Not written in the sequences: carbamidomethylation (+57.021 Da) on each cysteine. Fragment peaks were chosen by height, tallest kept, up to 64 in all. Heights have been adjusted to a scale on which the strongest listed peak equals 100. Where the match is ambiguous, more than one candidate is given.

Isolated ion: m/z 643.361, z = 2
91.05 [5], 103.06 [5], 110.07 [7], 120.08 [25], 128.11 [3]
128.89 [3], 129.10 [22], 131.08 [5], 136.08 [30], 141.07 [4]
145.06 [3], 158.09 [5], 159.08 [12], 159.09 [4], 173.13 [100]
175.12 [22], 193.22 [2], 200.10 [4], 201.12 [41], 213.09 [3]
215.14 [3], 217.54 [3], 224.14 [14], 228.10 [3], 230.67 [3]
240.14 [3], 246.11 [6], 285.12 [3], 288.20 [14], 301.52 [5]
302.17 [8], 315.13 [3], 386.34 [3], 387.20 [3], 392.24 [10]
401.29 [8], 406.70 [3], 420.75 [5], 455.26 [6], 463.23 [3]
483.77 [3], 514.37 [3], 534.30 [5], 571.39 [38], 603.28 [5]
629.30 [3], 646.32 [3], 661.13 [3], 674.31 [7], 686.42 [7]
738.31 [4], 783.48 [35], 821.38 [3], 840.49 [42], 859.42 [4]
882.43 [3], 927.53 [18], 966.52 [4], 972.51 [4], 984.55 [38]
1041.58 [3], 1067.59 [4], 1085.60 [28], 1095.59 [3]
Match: SLTGSGPDGLILR
Assignment confidence: 99%
Molecular formula: C55H96N16O19; Monoisotopic mass: 1284.7038 Da; Backbone bonds with an ion: 11 of 12; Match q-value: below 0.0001; Neutral mass: 1284.707 Da
Explained peaks: a2 at 173.13 | y8 at 840.49 | b2 at 201.12 | y5 at 571.39 | y10 at 984.55 | y7 at 783.48 | y11 at 1085.60 | y1 at 175.12 | y9 at 927.53 | y2 at 288.20 | internal TG at 159.08 | y7 2+ at 392.24 | y3 at 401.29 | b3 at 302.17 | y6 at 686.42 | y9-H2O 2+ at 455.26 | internal TGS at 246.11 | y11-H2O 2+ at 534.30 | y1-NH3 at 158.09 | internal TG-CO at 131.08 | y8 2+ at 420.75 | y11-H2O at 1067.59 | internal TG-H2O at 141.07 | y10-H2O 2+ at 483.77 | internal PD at 213.09 | internal LT at 215.14 | y4 at 514.37 | internal GS at 145.06 | internal TGS-H2O at 228.10

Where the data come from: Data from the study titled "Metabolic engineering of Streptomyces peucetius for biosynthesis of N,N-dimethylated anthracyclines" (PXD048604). The biological source of the sample is Streptomyces peucetius subsp. caesius. Digestion of the proteins employed trypsin. MS2 spectra: HCD, acquired on Q Exactive HF.